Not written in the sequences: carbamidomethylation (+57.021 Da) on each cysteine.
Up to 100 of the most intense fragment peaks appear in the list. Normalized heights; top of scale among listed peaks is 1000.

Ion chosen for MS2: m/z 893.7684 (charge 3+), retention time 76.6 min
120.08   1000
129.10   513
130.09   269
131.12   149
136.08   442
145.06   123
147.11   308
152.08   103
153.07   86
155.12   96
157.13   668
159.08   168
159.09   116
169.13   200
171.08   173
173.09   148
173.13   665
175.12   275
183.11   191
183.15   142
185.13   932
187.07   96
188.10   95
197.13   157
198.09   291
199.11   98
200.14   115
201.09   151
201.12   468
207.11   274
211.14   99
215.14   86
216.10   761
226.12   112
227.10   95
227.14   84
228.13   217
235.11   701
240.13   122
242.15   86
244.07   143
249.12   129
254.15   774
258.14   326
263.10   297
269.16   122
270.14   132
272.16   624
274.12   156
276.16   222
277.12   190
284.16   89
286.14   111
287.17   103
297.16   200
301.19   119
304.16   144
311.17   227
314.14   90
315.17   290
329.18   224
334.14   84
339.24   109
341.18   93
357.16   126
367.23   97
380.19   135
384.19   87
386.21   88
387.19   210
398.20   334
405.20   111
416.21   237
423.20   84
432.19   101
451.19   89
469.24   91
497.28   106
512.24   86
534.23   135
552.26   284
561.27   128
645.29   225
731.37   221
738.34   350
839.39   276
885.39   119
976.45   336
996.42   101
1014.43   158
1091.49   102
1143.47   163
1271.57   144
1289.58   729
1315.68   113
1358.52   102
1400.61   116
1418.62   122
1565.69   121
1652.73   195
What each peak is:
- 147.11: y1
- 276.16: y2
- 405.20: y3
- 552.26: y4
- 738.34: y5
- 839.39: y6
- 976.45: y7
- 1091.49: y8
- 1289.58: y10
- 645.29: y10(2+)
- 1418.62: y11
- 1565.69: y12
- 1652.73: y13
- 185.13: b2
- 272.16: b3
- 129.10: y1-18
- 130.09: y1-17
- 258.14: y2-18
- 387.19: y3-18
- 1271.57: y10-18
- 1400.61: y11-18
- 254.15: b3-18
- 367.23: b4-18
- 157.13: a2
- 198.09: internal-SGA-18
- 216.10: internal-SGA
- 242.15: internal-GAL
- 297.16: internal-SLN-18
- 311.17: internal-LNT-18
- 314.14: internal-PTD
- 315.17: internal-SLN
- 329.18: internal-LNT
- 386.21: internal-ASLN
- 416.21: internal-SLNT
- 120.08: imm F
- 159.09: imm W
Ranking:
1. IASLNTVSGALSFEPTDHTWFEEK (confident)
Mods: none
Chemical formula: C121H179N29O40
Calculated mass: 2678.2864 Da
Cleavages seen: 14 of 23
Protein: Antigen, putative (TDE_2068, Q73KZ9)
Residues: 429-452
Taxon: Treponema denticola
Neutral mass: 2678.283 Da

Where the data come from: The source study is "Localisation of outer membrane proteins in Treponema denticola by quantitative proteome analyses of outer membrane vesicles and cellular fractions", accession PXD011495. The sample derives from Treponema denticola ATCC 35405. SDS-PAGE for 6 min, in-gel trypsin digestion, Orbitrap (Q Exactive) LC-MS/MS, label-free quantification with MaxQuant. Conditions of this sample: strain: ATCC 35405. The peptides come from proteins digested with trypsin. Instrument of acquisition: Q Exactive.